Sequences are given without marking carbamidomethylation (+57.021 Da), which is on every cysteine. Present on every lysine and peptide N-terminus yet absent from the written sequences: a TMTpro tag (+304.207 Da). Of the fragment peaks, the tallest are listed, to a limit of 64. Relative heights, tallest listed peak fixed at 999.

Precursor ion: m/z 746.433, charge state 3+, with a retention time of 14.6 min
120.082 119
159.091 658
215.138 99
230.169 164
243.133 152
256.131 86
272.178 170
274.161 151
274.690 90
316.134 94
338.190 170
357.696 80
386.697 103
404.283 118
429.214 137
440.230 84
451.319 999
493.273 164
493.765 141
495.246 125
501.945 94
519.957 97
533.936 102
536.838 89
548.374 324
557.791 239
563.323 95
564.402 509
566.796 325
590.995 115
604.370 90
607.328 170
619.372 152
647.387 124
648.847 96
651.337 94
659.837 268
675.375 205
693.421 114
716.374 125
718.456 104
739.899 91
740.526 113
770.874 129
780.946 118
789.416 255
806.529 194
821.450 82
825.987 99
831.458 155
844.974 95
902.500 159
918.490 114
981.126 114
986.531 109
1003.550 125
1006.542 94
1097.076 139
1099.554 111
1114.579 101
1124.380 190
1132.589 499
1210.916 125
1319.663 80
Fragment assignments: 159.091 [imm W], 429.214 [internal EWI], 451.319 [y_1], 564.402 [y_2], 675.375 [b_3], 789.416 [b_4], 806.529 [y_4], 902.500 [b_5], 1003.550 [b_6], 1114.579 [b_7-18], 1132.589 [b_7]
Best match: NQQNLTEWIEILK (prob. 99%)
PTMs: only the fixed ones | Chemical formula: C89[13C]14H167N21[15N]4O29 | Calculated monoisotopic mass: 2236.2713 Da | Bond coverage: 8 of 12 | From protein: Importin-7 (IPO7, O95373) | Specificity: one end was not made by the enzyme

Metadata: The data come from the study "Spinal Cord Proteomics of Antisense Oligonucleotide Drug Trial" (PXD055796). This one is from Homo sapiens. Digestion protease: trypsin. Fragmentation: HCD; instrument: Orbitrap Astral.